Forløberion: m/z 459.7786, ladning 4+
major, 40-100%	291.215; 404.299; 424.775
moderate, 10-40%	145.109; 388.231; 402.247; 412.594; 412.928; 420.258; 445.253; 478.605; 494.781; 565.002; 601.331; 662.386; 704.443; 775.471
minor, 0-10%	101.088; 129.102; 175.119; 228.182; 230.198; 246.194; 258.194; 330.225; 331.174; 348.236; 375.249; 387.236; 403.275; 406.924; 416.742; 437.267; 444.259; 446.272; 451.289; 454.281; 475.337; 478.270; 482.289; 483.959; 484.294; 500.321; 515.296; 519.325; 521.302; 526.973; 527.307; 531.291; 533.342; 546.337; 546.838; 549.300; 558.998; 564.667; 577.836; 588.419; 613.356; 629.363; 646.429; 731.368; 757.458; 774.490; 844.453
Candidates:
1. (+144.10)-IEVDK(+144.10)N(+0.98)GK(+144.10)DLK(+144.10), probability 99%
Calculated monoisotopic mass: 1835.0851 Da | Error: +0.1 ppm | Bonds covered: 8 of 10 | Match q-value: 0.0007 | Species: Homo sapiens | Precursor neutral mass: 1835.085 Da | Residues the ladder does not order: V3-D4, G7-K8
Annotation:
145.11,whole tag
230.20,a(1)
258.19,b(1)
291.22,y(1)
330.23,internal GK(+144.10)
387.24,b(2)
388.23,internal DK(+144.10)
404.30,y(2)
412.59,y(7)^3+
412.93,y(7)^3+ 13C
424.78,y(5)^2+
437.27,b(5)^2+
445.25,internal K(+144.10)N(+0.98)G
478.27,b(9)^3+
478.61,b(9)^3+ 13C
482.29,y(6)^2+
483.96,y(9)^3+
484.29,y(9)^3+ 13C
494.78,b(6)^2+
519.33,y(3)
526.97,y(10)^3+
527.31,y(10)^3+ 13C
601.33,b(4)
774.49,y(4)-17

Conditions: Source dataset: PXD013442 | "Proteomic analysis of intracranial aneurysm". Source species: Homo sapiens. The sample: material: brain vessel tissue; groups in itraq mix: control and three intracranial aneurysm subgroups (pooled). The digest was prepared with trypsin. The measurements used LTQ Orbitrap as the mass spectrometer and HCD for fragmentation.